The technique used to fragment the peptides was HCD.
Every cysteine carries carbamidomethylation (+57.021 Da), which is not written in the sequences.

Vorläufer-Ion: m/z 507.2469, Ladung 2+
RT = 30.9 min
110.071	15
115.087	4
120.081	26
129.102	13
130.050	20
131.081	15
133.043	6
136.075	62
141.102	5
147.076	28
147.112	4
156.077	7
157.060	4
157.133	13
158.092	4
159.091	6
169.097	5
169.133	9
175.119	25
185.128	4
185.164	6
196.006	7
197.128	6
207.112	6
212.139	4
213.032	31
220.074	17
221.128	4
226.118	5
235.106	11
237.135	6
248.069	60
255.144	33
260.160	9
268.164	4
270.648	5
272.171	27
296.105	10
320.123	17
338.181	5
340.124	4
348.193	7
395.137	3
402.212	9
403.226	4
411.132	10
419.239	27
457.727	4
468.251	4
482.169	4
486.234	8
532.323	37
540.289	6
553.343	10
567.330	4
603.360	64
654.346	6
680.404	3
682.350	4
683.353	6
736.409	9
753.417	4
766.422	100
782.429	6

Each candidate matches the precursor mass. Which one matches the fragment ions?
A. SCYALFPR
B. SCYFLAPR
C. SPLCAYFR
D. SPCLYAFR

Answer: A (SCYALFPR).

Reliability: 0.99
Identified fragments:
- imm(F), 120.081
- imm(C(cam)), 133.043
- imm(Y), 136.075
- internal-AL-CO, 157.133
- y1-NH3, 158.092
- y1, 175.119
- internal-AL, 185.128
- internal-YA-CO, 207.112
- a2, 220.074
- internal-YA, 235.106
- b2, 248.069
- y2-NH3, 255.144
- y2, 272.171
- internal-YAL, 348.193
- internal-CYA, 395.137
- y3-NH3, 402.212
- b3, 411.132
- y3, 419.239
- b4, 482.169
- y4, 532.323
- y5, 603.360
- y6, 766.422